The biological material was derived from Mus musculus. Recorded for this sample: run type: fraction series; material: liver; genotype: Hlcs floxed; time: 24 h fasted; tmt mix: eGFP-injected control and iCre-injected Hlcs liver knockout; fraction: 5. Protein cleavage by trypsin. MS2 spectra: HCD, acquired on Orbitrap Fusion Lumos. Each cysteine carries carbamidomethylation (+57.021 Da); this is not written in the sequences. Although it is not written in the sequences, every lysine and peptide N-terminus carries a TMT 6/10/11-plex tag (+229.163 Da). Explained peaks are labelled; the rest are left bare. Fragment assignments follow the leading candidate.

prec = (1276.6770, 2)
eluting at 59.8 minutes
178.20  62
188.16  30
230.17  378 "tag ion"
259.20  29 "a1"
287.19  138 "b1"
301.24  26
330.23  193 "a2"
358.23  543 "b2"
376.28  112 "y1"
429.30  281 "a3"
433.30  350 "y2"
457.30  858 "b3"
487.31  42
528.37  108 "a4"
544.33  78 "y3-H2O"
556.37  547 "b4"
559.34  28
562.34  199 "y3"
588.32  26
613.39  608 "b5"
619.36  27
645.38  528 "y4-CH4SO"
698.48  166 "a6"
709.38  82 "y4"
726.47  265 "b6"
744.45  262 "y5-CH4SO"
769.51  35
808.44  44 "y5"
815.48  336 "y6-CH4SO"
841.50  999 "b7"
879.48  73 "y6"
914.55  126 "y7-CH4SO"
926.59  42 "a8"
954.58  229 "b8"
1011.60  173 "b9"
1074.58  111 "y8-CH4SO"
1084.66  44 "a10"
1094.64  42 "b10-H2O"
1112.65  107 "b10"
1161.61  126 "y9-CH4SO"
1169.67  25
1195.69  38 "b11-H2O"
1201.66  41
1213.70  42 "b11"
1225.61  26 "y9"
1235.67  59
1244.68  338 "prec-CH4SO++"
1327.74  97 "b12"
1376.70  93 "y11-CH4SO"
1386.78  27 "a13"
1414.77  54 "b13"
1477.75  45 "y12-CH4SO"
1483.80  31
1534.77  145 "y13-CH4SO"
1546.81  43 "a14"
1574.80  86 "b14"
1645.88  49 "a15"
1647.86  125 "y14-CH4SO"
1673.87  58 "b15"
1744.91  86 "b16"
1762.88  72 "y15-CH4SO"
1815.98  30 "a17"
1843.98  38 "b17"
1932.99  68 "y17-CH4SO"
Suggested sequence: GAVVGIDLGTTNSCVAVM(ox)EGK
Assignment confidence: 0.99
Could also be: nothing close
Monoisotopic mass: 2551.3392 Da
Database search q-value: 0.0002
Protein: Stress-70 protein, mitochondrial (Hspa9, P38647)
Location: 53-73
Precursor neutral mass: 2551.339 Da
Order not shown by the fragments: none